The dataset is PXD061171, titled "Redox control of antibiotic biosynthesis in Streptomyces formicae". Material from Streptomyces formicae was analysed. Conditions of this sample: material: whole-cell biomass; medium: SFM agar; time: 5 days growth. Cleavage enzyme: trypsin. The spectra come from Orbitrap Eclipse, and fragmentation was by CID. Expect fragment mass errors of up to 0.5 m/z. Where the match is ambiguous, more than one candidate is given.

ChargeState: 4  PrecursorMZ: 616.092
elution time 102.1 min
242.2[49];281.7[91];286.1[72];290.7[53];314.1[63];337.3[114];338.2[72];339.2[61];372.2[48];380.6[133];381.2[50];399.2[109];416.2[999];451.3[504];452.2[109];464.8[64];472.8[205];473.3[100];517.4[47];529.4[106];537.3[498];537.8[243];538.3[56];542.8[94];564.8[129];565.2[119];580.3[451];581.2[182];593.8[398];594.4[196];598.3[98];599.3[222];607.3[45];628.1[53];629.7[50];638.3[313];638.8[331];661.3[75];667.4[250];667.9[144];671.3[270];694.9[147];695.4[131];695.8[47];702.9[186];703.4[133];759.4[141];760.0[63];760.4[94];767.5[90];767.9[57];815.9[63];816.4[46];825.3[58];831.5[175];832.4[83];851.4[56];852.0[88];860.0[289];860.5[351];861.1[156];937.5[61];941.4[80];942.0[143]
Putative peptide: [TMTpro]-IQDVALELFAEQGYEK[TMTpro]
Assignment confidence: 99%
Other contenders: none close
Mods: a TMTpro tag on the N-terminus and a TMTpro tag on K16
Theoretical neutral mass: 2460.3397 Da
Explained intensity: 54%
Cleavages seen: 11 of 15
Neutral mass: 2460.339 Da
Order not shown by the fragments: I1-D3, V4-A5, Q12-G13
Labelled peaks:
290.7  y2++
372.2  y3++
416.2  b5++
451.3  y1+
452.2  y1+ isotope
464.8  y5++
529.4  y6++ or b2-NH3+
537.3  b7++
564.8  y7++
580.3  y2+
581.2  y2+ isotope
593.8  b8++
638.8  y8++
661.3  b3+
667.4  b9++
694.9  y9++
702.9  b10++
759.4  y10++
767.5  b11++
815.9  y11++
831.5  b5+ or b12++
860.0  b13++
941.4  b14++